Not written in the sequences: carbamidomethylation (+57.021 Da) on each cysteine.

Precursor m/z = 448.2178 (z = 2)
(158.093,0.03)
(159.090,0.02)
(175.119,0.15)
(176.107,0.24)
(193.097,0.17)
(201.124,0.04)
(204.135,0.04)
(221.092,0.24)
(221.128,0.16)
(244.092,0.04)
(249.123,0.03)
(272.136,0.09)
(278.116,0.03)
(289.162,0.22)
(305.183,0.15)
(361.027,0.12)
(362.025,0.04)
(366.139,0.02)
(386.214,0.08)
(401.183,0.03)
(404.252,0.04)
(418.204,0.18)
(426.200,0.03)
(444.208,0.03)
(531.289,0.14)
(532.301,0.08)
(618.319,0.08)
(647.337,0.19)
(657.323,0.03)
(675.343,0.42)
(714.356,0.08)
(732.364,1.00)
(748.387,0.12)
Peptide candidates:
1) YGGSIENR (secure, 98%)
Mods: none; Chemical formula: C37H58N12O14; Precursor error: +1.7 ppm; Neutral mass: 894.421 Da
Matched peaks: y7 at 732.364, y6 at 675.343, b2 at 221.092, y2 at 289.162, y3 at 418.204, a2 at 193.097, y1 at 175.119, y4 at 531.289, y2-NH3 at 272.136, y5 at 618.319, y7-H2O at 714.356, SI internal at 201.124, EN internal at 244.092, b3 at 278.116, y1-NH3 at 158.093, SIEN internal at 444.208

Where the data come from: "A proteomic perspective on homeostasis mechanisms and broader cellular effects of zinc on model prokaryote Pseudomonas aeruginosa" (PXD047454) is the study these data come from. The sample under study is from Pseudomonas aeruginosa PAO1. enzyme=trypsin. Instrument for these spectra: Q Exactive.